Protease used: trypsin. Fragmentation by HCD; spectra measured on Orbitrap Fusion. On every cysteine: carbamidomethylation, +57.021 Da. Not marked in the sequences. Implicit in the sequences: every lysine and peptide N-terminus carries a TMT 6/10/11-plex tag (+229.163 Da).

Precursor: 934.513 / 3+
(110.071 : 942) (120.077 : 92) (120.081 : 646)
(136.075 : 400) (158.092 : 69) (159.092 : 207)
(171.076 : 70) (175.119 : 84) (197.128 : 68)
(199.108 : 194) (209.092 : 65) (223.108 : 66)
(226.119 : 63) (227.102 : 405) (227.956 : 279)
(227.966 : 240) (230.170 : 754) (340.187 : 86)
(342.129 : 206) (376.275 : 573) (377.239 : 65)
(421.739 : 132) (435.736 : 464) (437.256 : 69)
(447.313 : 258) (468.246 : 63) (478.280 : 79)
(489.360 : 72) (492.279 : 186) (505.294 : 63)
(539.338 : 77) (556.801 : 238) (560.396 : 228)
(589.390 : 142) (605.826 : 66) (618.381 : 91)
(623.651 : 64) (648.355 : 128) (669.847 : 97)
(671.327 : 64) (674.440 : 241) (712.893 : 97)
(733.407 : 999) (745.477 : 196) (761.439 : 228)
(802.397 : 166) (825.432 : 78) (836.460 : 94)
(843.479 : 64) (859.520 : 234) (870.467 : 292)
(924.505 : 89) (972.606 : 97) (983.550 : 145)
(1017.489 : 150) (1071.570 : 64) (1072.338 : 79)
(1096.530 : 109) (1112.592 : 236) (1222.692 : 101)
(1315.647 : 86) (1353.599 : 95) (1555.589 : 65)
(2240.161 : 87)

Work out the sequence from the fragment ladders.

Precursor m/z 934.513, charge 3+, neutral mass 2800.517 Da.

For the y series, read from the C-terminus and start from water plus a proton (19.018):
y1 376.275: +357.257 = K(+229.16)
y2 447.313: +71.038 = A
y3 560.396: +113.083 = L/I
y4 674.440: +114.044 = N
y5 745.477: +71.037 = A
y6 859.520: +114.043 = N
y7 972.606: +113.086 = L/I
y9 1222.692: +250.086 = a gap, perhaps S + Y
Between the last y ion and the whole peptide (MH+): 1578.83 = a stretch of undetermined residues

b series read N-terminus first; origin at a proton (1.007):
b1 377.239: +376.232 = F with the terminal +229.16
b? 505.294: +128.055 = a gap, perhaps Q, or A + G
b? 618.381: +113.087 = L/I
b? 733.407: +115.026 = D
b? 870.467: +137.060 = H
b? 983.550: +113.083 = L/I
b? 1112.592: +129.042 = E

Across the two ladders, b 1112.592 to the complement of y 1222.692: 467.25 = a stretch of undetermined residues

Result: F[gap 128.055]LDHLE[gap 467.25][gap 250.086]LNANLAK, incomplete where a mass is shown. Mass does not tell L from I, so L stands for either.

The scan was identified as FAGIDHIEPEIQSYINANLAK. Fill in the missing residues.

AG weighs 128.059, for the gap of 128.055.
PEIQ weighs 467.238, for the gap of 467.25.
SY weighs 250.095, for the gap of 250.086.
Peptide mass: 2800.517 Da (calculated).

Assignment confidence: 0.99
Ion assignments:
110.071 → H immonium
120.081 → F immonium
136.075 → Y immonium
199.108 → int. EP-CO
209.092 → int. EP-H2O
227.102 → int. EP
230.170 → tag ion
340.187 → int. IEP
376.275 → y1
377.239 → b1
435.736 → b6 2+
447.313 → y2
468.246 → int. PEIQ
492.279 → b7 2+
505.294 → b3
556.801 → b8 2+
560.396 → y3
618.381 → b4
669.847 → b10 2+
674.440 → y4
733.407 → b5
745.477 → y5
836.460 → y13-H2O 2+
859.520 → y6
870.467 → b6
972.606 → y7
983.550 → b7
1112.592 → b8
1222.692 → y9